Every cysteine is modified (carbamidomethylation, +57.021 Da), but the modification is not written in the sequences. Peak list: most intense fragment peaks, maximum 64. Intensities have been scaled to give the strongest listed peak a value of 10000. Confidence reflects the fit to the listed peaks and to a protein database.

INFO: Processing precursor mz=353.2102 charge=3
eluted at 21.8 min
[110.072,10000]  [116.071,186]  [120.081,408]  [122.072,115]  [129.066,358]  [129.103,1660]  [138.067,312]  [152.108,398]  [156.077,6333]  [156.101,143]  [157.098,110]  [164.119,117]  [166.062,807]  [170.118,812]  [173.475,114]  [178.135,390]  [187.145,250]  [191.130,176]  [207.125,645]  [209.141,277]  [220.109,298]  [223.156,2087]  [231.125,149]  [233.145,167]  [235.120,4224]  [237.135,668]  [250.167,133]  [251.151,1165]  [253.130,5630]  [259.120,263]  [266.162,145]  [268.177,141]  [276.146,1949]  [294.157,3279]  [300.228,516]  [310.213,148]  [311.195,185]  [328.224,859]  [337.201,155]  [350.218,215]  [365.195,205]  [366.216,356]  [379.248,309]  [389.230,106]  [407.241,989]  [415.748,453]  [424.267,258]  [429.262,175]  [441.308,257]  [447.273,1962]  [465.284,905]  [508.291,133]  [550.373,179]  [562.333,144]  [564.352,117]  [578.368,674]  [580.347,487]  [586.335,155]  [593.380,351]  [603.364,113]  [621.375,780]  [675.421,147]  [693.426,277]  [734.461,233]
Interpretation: AGVHIK[hydroxyisobutyryl]LPH
Confidence: 90%
Chemical formula: C49H80N14O12 | Calculated mass: 1056.6080 Da | Precursor mass error: +0.7 ppm | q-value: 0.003 | Protein: Creatine kinase B-type (Ckb, Q04447) | Organism: Mus musculus | Observed mass: 1056.609 Da | Termini: one end was not made by the enzyme
Peak assignments:
| m/z | ion |
|---|---|
| 156.077 | y1 |
| 253.130 | y2 |
| 366.216 | y3 |
| 580.347 | y4 |
| 693.426 | y5 |
| 415.748 | y6^2 |
| 465.284 | y7^2 |
| 129.066 | b2 |
| 365.195 | b4 |
| 138.067 | y1-H2O |
| 235.120 | y2-H2O |
| 562.333 | y4-H2O |
| 337.201 | a4 |
| 129.103 | internal GV-CO |
| 157.098 | internal GV |
| 209.141 | internal VH-CO |
| 223.156 | internal HI-CO |
| 237.135 | internal VH |
| 251.151 | internal HI |
| 294.157 | internal GVH |
| 300.228 | internal IK[hydroxyisobutyryl]-CO |
| 328.224 | internal IK[hydroxyisobutyryl] |
| 350.218 | internal VHI |
| 407.241 | internal GVHI |
| 441.308 | internal IK[hydroxyisobutyryl]L |
| 564.352 | internal VHIK[hydroxyisobutyryl] |
| 578.368 | internal HIK[hydroxyisobutyryl]L |
| 110.072 | immonium H |

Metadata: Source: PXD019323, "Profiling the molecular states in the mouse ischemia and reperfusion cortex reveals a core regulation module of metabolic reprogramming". Organism(s): Mus musculus. The sample was digested using trypsin. MS2 spectra: HCD, acquired on Q Exactive Plus.